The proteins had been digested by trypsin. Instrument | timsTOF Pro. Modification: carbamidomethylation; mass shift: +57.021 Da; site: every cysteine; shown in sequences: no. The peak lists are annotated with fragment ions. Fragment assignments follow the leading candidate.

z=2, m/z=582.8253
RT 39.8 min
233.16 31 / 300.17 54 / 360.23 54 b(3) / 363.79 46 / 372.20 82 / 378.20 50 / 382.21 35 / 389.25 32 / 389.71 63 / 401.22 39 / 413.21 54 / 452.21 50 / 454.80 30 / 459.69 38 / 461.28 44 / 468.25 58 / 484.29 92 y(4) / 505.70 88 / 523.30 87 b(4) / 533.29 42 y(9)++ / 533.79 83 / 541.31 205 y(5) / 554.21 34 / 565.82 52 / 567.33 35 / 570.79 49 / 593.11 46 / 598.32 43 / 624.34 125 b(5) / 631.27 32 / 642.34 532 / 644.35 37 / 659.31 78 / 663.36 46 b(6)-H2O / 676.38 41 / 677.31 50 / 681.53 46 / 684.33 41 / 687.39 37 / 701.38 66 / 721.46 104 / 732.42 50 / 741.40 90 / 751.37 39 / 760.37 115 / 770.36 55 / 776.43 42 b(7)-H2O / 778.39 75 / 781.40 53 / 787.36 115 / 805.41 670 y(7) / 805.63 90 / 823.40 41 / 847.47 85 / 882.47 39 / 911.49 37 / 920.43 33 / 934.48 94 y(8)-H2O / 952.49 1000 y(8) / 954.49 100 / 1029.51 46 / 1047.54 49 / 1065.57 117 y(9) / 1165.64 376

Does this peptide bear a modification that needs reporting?
Negative.

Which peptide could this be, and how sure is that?
VLFYTGLSHK (confidence 98%)